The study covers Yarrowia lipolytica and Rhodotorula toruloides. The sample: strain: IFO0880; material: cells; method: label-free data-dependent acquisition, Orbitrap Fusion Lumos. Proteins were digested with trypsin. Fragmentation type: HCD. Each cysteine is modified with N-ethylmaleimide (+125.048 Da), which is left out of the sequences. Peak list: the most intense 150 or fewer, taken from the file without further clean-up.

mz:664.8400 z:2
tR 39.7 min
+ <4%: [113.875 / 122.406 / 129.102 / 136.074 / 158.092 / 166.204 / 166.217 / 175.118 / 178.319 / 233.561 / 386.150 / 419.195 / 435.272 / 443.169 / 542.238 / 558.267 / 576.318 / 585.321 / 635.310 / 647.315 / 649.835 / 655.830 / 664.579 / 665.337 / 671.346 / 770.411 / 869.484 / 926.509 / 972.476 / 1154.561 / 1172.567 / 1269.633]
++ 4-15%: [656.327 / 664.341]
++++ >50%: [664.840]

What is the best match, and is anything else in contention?
RAENSLVVGCR (99%)

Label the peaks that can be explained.
y1 175.118
y8 972.476
y10 1172.567
b5 558.267
b6 671.346
b7 770.411
b8 869.484
b9 926.509
b10 1154.561
y1-NH3 158.092
y2-NH3 386.150
y3-NH3 443.169
y4-NH3 542.238
parent-H2O^2 655.830
parent-NH3^2 656.327
parent^2 664.840
parent^2+i 665.337

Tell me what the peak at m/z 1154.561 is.
m/z 1154.561 is assigned as b10, that is, the first 10 residues (RAENSLVVGC), charge 1+.

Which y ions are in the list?
y1, y8 and y10.

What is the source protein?
Saccharopine dehydrogenase [NADP(+), L-glutamate-forming] (FGENESH: predicted gene_9.489, A0A0K3CKT5, Rhodotorula toruloides), residues 359 to 369; number of other genes with the same peptide: 2.

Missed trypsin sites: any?
Count: 1. Location: after R1.